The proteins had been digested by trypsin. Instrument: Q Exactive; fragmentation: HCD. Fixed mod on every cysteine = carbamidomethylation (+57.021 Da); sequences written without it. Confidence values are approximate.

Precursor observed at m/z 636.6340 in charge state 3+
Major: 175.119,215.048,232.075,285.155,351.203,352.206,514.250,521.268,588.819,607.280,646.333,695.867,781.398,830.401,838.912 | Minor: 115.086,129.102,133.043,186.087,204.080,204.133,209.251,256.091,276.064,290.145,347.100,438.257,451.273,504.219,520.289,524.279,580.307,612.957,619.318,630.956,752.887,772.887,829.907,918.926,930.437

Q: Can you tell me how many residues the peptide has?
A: The peptide has 17 residues.

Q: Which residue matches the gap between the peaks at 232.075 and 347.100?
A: Measured gap 115.025 versus residue mass 115.027: a match to aspartate (D).

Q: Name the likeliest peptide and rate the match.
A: ACDGNVDHAATHITNRR
Confidence: 99%
Competing matches: none close

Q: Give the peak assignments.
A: immonium C(cam) = 133.043; y1+ = 175.119; a2+ = 204.080; b2+ = 232.075; internal CD = 276.064; b3+ = 347.100; y9++ = 520.289; y14+++ = 521.268; y10-NH3++ = 580.307; y10++ = 588.819; y16+++ = 612.957; precursor-NH3+++ = 630.956; y11++ = 646.333; y12++ = 695.867; y13++ = 752.887; y14-NH3++ = 772.887; y14++ = 781.398; y15-H2O++ = 829.907; y15-NH3++ = 830.401; y15++ = 838.912; y16++ = 918.926